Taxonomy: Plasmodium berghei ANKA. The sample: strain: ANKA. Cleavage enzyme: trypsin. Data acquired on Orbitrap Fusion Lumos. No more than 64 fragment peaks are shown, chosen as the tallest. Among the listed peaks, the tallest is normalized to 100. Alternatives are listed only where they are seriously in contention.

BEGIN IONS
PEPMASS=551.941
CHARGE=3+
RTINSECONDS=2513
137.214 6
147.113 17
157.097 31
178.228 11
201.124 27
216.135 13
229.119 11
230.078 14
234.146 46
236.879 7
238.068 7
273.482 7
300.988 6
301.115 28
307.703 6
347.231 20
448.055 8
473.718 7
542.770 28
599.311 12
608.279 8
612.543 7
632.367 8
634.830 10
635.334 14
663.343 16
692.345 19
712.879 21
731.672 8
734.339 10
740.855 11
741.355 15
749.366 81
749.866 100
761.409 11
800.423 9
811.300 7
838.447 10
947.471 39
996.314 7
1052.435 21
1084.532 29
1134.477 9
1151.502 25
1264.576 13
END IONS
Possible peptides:
  GVNDALHGEEGEVISK [near certain]
Modifications: none
Theoretical neutral mass: 1652.8006 Da
Explained intensity: 71%
Backbone bonds with an ion: 11 of 15
Source protein: Cytoadherence linked asexual protein, putative (PBANKA_1400600, A0A509APX9)
Fragment annotation: y1 147.113 | b2 157.097 | internal-IS 201.124 | y2-H2O 216.135 | internal-EV 229.119 | internal-ND 230.078 | y2 234.146 | internal-NDA 301.115 | y3 347.231 | y10++ 542.770 | y11++ 599.311 | y6 632.367 | y12++ 634.830 | y12++ 13C 635.334 | y13++ 692.345 | y14-NH3++ 740.855 | y14-NH3++ 13C 741.355 | y14++ 749.366 | y14++ 13C 749.866 | y7 761.409 | y9 947.471 | y10 1084.532